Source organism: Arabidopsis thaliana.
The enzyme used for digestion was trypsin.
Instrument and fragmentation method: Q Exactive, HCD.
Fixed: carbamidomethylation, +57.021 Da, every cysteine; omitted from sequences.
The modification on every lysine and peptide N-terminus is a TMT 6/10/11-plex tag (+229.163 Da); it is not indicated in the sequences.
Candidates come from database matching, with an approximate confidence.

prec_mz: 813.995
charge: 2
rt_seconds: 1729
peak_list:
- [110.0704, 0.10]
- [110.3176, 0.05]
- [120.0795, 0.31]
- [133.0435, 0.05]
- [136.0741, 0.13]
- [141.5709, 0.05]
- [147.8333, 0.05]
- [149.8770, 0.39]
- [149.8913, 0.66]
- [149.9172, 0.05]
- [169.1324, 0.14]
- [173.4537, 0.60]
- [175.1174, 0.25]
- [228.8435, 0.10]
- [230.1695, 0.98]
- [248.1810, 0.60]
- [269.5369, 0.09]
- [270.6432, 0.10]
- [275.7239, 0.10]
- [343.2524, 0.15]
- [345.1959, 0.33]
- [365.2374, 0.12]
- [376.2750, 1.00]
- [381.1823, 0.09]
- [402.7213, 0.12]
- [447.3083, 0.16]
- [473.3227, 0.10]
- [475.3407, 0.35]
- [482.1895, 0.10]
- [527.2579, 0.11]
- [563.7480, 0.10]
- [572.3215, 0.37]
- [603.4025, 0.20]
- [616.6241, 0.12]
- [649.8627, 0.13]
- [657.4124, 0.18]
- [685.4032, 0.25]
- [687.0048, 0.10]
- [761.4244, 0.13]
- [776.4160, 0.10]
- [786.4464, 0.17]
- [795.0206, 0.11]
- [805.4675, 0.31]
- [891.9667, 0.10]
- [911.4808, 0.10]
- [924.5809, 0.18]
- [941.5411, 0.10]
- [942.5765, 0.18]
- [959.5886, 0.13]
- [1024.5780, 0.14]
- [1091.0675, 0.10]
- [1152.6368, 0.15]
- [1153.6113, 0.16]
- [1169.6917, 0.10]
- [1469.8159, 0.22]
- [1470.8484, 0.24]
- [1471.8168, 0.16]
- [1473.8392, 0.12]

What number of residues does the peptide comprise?
The peptide has 10 residues.

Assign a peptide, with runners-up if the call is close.
DLNLEPLQVK
P(correct): 99%
Alternatives: none in contention

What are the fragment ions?
y1 (376.2750), y2 (475.3407), y3 (603.4025), y6 (942.5765), y8 (1169.6917), b1 (345.1959), b3 (572.3215), b4 (685.4032), b7 (1024.5780), b8 (1152.6368), a4 (657.4124), prec-NH3²⁺ (805.4675), intact tag (230.1695)